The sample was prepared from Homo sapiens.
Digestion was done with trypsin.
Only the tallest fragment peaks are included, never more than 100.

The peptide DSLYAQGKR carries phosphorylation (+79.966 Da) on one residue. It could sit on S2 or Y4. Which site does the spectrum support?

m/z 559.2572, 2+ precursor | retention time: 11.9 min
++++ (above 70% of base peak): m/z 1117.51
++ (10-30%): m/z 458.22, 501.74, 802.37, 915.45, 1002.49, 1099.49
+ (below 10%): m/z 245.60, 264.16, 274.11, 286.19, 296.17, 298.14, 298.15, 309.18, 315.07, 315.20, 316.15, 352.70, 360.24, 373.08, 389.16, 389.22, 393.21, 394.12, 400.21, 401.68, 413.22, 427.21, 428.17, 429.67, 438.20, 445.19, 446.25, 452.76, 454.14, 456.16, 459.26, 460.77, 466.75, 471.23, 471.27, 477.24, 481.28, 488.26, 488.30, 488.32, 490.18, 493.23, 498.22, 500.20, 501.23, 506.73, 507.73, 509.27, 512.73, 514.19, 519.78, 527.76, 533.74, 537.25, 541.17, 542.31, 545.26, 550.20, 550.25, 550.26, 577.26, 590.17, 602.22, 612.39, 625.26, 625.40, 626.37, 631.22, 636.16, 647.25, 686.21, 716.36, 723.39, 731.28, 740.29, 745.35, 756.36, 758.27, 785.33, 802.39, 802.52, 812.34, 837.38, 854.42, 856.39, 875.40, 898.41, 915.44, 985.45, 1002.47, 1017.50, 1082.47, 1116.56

Localization to Y4 is in line with y6++ at 401.68, y7++ at 458.22 and y6 at 802.37; localization to S2 is not. Result: site Y4, DSLY(+79.97)AQGKR.

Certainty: 99%
Assignments: 360.24 = y3; 488.30 = y4; 802.37 = y6; 401.68 = y6++; 915.44 = y7; 458.22 = y7++; 1002.47 = y8; 501.74 = y8++; 316.15 = b3; 758.27 = b6; 286.19 = y2-NH3; 471.27 = y4-NH3; 542.31 = y5-NH3; 785.33 = y6-NH3; 898.41 = y7-NH3; 985.45 = y8-NH3; 493.23 = y8-NH3++; 298.14 = b3-H2O; 541.17 = b4-H2O; 550.25 = p-H2O++; 1117.51 = p